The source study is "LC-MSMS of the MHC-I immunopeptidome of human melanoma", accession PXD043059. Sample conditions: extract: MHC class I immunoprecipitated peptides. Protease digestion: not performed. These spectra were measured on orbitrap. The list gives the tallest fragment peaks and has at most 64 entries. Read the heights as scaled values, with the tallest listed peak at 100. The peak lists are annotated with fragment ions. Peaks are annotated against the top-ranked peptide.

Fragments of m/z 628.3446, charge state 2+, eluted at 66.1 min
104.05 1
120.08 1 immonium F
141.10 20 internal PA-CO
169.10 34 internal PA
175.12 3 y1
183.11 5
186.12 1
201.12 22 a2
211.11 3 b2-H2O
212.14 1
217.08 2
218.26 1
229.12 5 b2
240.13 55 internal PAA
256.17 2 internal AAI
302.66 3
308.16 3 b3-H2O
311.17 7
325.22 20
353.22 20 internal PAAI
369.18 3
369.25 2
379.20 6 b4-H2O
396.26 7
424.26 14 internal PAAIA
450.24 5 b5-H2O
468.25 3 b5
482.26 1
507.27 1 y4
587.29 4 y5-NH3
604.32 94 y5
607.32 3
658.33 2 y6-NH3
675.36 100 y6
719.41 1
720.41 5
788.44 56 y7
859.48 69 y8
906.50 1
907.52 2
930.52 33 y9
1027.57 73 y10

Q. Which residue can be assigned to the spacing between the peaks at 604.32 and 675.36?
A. Peak-to-peak difference 71.04; matches alanine (A), residue mass 71.04.

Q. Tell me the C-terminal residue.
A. Arginine, R.

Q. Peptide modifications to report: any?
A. No reportable modification.

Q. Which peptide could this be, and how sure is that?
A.
#1 EVPAAIAPFQGR (99%)

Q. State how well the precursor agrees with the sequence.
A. Theoretical m/z 628.3433; mass error +2.0 ppm.

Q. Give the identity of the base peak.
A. It is y6 at m/z 675.36: the last 6 residues (APFQGR), charge 1+.

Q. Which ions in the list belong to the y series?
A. y1, y4, y5, y6, y7, y8, y9 and y10.

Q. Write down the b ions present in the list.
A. b2 and b5.